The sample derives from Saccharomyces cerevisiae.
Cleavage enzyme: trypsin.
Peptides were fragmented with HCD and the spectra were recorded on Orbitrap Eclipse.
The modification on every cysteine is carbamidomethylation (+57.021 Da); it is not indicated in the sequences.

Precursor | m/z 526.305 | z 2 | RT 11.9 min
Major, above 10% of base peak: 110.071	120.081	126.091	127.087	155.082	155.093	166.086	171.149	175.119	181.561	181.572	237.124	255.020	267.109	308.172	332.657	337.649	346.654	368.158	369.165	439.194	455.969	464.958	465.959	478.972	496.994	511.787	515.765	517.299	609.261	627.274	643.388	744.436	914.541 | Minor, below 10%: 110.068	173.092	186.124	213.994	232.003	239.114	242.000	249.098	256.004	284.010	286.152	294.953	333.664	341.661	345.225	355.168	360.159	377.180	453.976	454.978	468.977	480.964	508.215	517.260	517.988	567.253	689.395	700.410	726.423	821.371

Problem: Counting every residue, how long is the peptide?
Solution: Peptide length = 8 residues.

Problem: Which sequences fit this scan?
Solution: HK(ac)TNAIK(ac)R, very likely

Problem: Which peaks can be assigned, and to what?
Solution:
110.071 immonium H
126.091 immonium K(ac)-NH3
175.119 y1
308.172 b2
345.225 y2
517.299 precursor-H2O++
643.388 y5
726.423 y6-H2O
744.436 y6
914.541 y7

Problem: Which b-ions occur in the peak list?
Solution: b2.